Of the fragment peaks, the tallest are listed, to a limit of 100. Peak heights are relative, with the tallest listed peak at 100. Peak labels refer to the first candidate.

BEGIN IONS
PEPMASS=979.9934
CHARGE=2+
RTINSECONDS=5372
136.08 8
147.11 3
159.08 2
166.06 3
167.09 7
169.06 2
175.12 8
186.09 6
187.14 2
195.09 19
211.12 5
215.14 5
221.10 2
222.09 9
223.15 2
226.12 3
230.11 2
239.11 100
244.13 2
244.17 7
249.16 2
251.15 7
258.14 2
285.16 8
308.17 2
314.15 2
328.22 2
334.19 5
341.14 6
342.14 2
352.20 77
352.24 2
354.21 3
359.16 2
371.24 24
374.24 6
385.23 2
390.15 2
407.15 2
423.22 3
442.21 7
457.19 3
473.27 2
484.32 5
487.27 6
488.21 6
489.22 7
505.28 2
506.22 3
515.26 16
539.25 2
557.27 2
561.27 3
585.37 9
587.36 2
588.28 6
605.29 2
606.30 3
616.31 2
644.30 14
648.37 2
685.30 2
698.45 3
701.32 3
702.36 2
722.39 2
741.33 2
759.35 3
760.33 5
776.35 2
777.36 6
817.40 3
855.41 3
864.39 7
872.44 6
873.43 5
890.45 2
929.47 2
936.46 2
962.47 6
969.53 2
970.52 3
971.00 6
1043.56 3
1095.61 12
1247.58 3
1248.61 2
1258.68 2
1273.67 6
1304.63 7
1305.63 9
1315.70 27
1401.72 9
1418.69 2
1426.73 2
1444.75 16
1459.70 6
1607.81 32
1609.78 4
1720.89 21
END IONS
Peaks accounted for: y1 175.12 | y3 371.24 | y4 484.32 | y5 585.37 | y6 698.45 | y10 1095.61 | y11 1258.68 | y12 1315.70 | y13 1444.75 | y14 1607.81 | y15 1720.89 | y16(2+) 929.47 | b2 239.11 | b3 352.20 | b4 515.26 | b5 644.30 | b6 701.32 | b7 864.39 | y3-17 354.21 | y13-18 1426.73 | b2-18 221.10 | b3-18 334.19 | a2 211.12 | a4 487.27 | a5 616.31 | parent-18(2+) 971.00 | internal GQ 186.09 | internal IT-28 187.14 | internal IT 215.14 | internal HL-28 223.15 | internal HL 251.15 | internal ITL 328.22 | imm Y 136.08
Potential peptides:
1) THLYEGYDPGQITLPVR (confidence 0.90)
PTMs: none
Molecular formula: C89H135N23O27
Theoretical neutral mass: 1957.9898 Da
Precursor error: -8.9 ppm
Share of listed intensity explained: 63%
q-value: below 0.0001
Species: Nematostella vectensis
Order not shown by the fragments: D8-Q11, P15-V16

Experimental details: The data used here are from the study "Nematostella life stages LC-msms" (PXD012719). The sample was prepared from Nematostella vectensis. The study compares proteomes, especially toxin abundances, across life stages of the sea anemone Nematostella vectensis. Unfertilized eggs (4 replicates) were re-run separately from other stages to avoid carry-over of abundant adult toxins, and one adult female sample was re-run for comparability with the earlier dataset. The protease here was trypsin. Setup: Q Exactive, HCD.